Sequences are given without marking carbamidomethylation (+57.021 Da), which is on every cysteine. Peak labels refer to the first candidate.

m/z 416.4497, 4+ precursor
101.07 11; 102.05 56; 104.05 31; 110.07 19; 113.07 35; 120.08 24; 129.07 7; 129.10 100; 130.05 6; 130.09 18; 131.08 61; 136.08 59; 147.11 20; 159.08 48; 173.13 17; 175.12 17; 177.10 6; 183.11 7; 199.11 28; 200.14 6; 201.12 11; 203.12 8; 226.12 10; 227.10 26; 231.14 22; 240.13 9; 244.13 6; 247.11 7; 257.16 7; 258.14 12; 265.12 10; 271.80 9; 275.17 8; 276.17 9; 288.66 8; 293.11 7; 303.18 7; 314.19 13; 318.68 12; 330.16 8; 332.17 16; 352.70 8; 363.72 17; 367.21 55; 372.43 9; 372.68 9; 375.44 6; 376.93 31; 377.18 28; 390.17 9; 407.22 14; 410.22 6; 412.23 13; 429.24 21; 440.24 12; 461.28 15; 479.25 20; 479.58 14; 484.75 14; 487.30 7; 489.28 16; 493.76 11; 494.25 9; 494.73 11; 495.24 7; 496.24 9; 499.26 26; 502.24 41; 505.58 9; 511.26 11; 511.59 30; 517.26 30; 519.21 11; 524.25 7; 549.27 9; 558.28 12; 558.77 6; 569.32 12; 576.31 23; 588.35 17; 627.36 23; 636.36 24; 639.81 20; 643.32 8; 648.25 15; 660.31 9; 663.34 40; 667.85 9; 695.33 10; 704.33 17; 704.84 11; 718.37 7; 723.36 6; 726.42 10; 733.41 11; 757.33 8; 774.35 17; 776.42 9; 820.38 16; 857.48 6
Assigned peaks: 101.07 is Imm-Q, 102.05 is Imm-E, 104.05 is Imm-M, 110.07 is Imm-H, 129.10 is y(1)-H2O, 130.09 is y(1)-NH3, 131.08 is a(2), 136.08 is Imm-Y, 147.11 is y(1), 159.08 is b(2), 257.16 is y(2)-H2O, 258.14 is y(2)-NH3, 275.17 is y(2), 314.19 is y(5)²⁺, 363.72 is y(6)²⁺, 376.93 is y(12)⁴⁺, 377.18 is y(12)⁴⁺ iso1, 390.17 is internal-PEY, 412.23 is y(3), 429.24 is y(7)²⁺, 484.75 is y(8)-H2O²⁺, 493.76 is y(8)²⁺, 499.26 is y(4), 502.24 is y(12)³⁺, 519.21 is internal-PEYE, 549.27 is y(9)-H2O²⁺, 558.28 is y(9)²⁺, 627.36 is y(5), 639.81 is y(10)²⁺, 648.25 is internal-PEYEE, 695.33 is y(11)-H2O²⁺, 704.33 is y(11)²⁺, 726.42 is y(6), 857.48 is y(7)
Sequence: GTPEYEEMVKSHQK
Certainty: 0.99
Backbone bonds with an ion: 12 of 13; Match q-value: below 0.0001; Neutral mass: 1661.770 Da; Order not fixed by the main ion series: G1-T2

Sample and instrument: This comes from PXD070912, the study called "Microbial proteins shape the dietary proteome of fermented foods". Conditions of this sample: material: tempeh; extract: SDS lysate, S-Trap tryptic peptides. Proteins were proteolysed with trypsin. Acquisition: HCD on Orbitrap Exploris 480.